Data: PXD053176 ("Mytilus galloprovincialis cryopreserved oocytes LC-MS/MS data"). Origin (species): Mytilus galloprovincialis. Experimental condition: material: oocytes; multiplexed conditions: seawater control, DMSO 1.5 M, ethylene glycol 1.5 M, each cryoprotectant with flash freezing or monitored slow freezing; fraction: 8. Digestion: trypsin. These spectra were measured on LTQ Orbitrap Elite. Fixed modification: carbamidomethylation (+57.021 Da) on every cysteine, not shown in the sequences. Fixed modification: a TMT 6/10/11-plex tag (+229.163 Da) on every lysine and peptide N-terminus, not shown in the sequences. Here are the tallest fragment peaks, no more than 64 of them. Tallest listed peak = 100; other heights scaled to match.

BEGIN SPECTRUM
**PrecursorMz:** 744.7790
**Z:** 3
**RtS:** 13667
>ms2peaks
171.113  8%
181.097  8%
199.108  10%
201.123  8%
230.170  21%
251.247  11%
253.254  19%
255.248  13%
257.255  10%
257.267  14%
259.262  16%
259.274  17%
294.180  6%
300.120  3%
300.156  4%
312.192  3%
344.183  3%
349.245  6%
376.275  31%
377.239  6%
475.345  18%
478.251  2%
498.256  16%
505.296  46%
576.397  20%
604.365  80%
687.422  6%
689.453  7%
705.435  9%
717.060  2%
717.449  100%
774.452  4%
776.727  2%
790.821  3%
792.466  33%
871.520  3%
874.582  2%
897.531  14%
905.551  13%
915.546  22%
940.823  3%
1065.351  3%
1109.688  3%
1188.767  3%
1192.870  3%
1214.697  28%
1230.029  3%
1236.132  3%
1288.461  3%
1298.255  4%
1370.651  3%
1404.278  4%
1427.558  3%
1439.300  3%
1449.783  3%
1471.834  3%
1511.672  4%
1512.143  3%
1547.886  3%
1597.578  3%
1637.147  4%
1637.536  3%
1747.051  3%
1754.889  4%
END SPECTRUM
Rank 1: FQVIPTLADILSETVK (high)
Formula: C98[13C]8H176N20[15N]2O29
Calculated mass: 2231.3183 Da
Precursor error: -1.4 ppm
Cleavages seen: 12 of 15
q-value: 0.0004
From protein: V-type H+-transporting ATPase subunit H (MGAL_10B022895, A0A8B6BNK0)
Position in protein: 284-299
Precursor neutral mass: 2231.315 Da
Peaks accounted for: 171.11 int. PT-CO; 181.10 int. PT-H2O; 199.11 int. PT; 201.12 int. LS; 230.17 intact tag; 294.18 int. IPT-H2O; 300.16 int. LAD; 312.19 int. IPT; 349.25 a1; 376.28 y1; 377.24 b1; 475.35 y2; 498.26 int. PTLAD; 505.30 b2; 576.40 y3; 604.37 b3; 687.42 y4-H2O; 689.45 a4; 705.44 y4; 717.45 b4; 774.45 y5-H2O; 792.47 y5; 897.53 b6-H2O; 905.55 y6; 915.55 b6; 1214.70 b9